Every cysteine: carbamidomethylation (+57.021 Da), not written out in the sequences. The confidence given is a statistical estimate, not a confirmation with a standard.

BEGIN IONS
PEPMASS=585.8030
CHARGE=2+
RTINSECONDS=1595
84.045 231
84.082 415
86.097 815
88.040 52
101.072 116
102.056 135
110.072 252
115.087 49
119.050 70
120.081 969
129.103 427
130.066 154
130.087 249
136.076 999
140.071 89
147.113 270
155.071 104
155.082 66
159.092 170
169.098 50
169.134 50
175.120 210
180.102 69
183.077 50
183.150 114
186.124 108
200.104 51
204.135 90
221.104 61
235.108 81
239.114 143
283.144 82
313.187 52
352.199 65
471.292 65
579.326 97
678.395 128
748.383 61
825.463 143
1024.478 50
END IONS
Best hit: [-17.0265]-QAYFVRFEK (firm, 99%)
PTMs: cyclisation to pyroglutamate on the N-terminus | Error: +3.8 ppm | Share of listed intensity explained: 60% | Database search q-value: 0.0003 | Protein: Putative Oligoendopeptidase F (NITMOv2_3603, A0A0K2GGB6) | Species: Nitrospira moscoviensis
Fragment matches:
- 84.05: a1
- 84.08: K-NH3 immonium
- 101.07: Q immonium
- 102.06: E immonium
- 120.08: F immonium
- 129.10: y1-H2O
- 130.09: y1-NH3
- 136.08: Y immonium
- 147.11: y1
- 155.08: a2
- 183.08: b2
- 235.11: int(AY)
- 579.33: y4
- 678.40: y5
- 748.38: b6
- 825.46: y6

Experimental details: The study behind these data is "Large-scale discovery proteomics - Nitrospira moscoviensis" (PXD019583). The sample under study is from Nitrospira moscoviensis. Sample details: strain: M-1; genome: NZ_CP011801.1; material: cells; medium: NOB mineral salts medium with nitrite; setting: membrane bioreactor, steady state; extract: membrane protein fraction (DDM solubilised). Proteolysis was carried out with trypsin. The mass spectrometer was Q Exactive.